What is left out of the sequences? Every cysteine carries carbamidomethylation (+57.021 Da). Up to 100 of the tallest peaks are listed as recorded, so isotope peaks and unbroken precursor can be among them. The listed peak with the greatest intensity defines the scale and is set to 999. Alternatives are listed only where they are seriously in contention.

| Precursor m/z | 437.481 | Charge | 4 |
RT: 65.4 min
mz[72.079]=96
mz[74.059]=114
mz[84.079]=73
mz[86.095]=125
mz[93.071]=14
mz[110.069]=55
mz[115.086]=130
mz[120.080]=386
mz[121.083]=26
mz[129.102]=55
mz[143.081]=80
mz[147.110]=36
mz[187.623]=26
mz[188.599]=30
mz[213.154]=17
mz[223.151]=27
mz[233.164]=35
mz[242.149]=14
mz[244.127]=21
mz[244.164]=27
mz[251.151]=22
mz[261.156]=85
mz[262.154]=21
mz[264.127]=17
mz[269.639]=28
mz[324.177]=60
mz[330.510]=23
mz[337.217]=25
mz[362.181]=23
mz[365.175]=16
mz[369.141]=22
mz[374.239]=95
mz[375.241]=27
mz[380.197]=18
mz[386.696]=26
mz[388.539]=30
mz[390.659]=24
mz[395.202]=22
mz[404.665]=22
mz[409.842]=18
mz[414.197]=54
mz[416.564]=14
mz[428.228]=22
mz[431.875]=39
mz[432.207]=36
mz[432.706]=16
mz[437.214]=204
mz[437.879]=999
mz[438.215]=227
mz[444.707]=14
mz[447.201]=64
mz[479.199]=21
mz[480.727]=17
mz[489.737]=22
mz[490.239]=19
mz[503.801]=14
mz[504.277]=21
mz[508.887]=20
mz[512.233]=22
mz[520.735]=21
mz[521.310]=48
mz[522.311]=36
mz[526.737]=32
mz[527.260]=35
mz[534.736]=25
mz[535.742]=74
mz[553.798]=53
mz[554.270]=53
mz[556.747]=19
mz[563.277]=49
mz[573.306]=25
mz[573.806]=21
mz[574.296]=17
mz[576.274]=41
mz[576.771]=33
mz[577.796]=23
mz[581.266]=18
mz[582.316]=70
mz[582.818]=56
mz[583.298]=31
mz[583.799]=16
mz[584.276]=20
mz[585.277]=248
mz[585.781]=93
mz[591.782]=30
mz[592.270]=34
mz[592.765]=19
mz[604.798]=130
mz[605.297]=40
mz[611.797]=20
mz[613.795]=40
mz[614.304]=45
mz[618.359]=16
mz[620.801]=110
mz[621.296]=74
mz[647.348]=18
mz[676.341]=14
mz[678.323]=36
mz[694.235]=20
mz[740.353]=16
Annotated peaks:
imm V 72.08
y1++ 74.06
imm K-NH3 84.08
imm L/I 86.10
imm H 110.07
imm F 120.08
imm F isotope 121.08
y1-H2O 129.10
y1 147.11
y3++ 187.62
a2 223.15
y2-NH3 244.13
b2 251.15
y2 261.16
b3-H2O 362.18
y3 374.24
y3 isotope 375.24
b3 380.20
y10+++ 388.54
int. GVHT 395.20
b9++ 489.74
b9++ isotope 490.24
y8++ 504.28
y4 521.31
y9++ 553.80
b10-H2O++ 554.27
b10++ 563.28
y10-H2O++ 573.31
y10-H2O++ isotope 573.81
y10++ 582.32
y10++ isotope 582.82
b5 584.28
b11-H2O++ 604.80
b11-H2O++ isotope 605.30
b11++ 613.80
b12-H2O++ 678.32
y13-NH3++ 740.35
Leading candidate: HIEGFGVHTFTFLNK
Estimated probability: 0.99
Modified residues: none
Backbone bonds with an ion: 11 of 14
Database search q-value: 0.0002
Neutral mass: 1745.895 Da

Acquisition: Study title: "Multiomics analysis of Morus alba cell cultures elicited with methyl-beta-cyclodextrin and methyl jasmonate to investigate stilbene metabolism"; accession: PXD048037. Species of origin: Morus alba. Recorded for this sample: material: suspension culture cells; extract: total protein, phenol extraction, tryptic digest. The digest was prepared with trypsin. Fragmentation was carried out by CID, with 6550 iFunnel Q-TOF LC/MS as the instrument.